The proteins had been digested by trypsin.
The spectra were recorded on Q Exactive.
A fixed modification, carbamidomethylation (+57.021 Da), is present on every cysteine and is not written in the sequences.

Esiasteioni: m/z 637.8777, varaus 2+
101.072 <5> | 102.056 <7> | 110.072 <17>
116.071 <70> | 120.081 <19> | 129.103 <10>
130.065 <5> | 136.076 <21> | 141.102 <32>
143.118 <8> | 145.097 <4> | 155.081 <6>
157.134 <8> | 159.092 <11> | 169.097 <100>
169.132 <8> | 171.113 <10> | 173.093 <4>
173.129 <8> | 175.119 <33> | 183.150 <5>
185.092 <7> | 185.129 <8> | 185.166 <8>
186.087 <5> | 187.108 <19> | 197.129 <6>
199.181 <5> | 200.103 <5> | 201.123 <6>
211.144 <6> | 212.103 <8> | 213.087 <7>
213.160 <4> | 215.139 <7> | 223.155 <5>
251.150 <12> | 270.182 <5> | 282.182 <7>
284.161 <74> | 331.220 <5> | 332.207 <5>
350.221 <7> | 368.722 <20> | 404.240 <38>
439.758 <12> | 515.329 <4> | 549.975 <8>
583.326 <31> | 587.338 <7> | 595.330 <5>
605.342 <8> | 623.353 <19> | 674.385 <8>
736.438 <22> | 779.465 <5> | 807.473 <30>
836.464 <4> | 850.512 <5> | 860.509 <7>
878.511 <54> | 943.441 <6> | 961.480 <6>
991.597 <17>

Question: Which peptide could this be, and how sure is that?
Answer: {"HLVTTALAALPAP": "high"}

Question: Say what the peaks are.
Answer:
m/z 169.097: y2-H2O
m/z 284.161: y3
m/z 116.071: y1
m/z 878.511: b9
m/z 404.240: b8²⁺
m/z 807.473: b8
m/z 736.438: b7
m/z 368.722: b7²⁺
m/z 623.353: b6
m/z 187.108: y2
m/z 110.072: imm H
m/z 991.597: b10
m/z 439.758: b9²⁺
m/z 251.150: b2
m/z 185.166: int(LV-CO)
m/z 157.134: int(AL-CO)
m/z 605.342: b6-H2O
m/z 185.129: int(AL)
m/z 173.129: int(VT-CO)
m/z 860.509: b9-H2O
m/z 350.221: b3
m/z 282.182: int(ALP)
m/z 211.144: int(LP)
m/z 201.123: int(VT)
m/z 155.081: int(TA-H2O)
m/z 183.150: int(LP-CO)
m/z 223.155: a2
m/z 332.207: b3-H2O
m/z 850.512: a9
m/z 145.097: int(TA-CO)
m/z 173.093: int(TA)
m/z 213.160: int(LV)

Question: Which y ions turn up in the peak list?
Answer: y1, y2 and y3.

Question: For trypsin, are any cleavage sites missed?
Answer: None present.

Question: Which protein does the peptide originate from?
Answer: Nudix hydrolase (FRAAL1512, Q0RQK6), residues 115 to 127.

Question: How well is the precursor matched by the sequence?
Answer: The calculated m/z comes out at 637.8770, for an error of +1.1 ppm.